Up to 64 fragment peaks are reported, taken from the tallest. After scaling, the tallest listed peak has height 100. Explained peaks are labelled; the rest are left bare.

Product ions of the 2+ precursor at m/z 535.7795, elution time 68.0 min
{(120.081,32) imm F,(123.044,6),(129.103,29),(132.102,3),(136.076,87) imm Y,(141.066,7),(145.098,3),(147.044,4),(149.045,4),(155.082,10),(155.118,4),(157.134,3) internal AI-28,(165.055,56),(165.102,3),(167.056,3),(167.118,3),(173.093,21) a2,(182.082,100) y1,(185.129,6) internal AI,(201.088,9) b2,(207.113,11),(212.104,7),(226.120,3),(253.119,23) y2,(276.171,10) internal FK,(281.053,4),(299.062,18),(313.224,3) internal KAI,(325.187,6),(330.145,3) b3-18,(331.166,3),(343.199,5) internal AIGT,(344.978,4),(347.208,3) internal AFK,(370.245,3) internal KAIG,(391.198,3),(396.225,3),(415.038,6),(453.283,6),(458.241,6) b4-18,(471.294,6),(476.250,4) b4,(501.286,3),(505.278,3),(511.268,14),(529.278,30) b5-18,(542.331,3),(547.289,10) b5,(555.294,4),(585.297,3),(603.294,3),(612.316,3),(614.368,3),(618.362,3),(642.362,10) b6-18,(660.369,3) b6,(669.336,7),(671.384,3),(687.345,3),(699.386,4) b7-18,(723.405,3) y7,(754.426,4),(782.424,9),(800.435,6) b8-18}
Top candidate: EAFKAIGTAY
Assignment confidence: almost certain, 99%
Other candidates: -
Mods: none | Mass error: +0.0 ppm | Cleavages seen: 7 of 9 | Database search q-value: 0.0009 | Organism: Homo sapiens | Neutral mass: 1069.544 Da

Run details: The origin of the sample is Homo sapiens. Sample conditions: material: lung tumor tissue; clinical group: non-small cell lung carcinoma; extract: MHC class I immunoprecipitation (W6/32), eluted peptides. Protease: none. Recorded on orbitrap.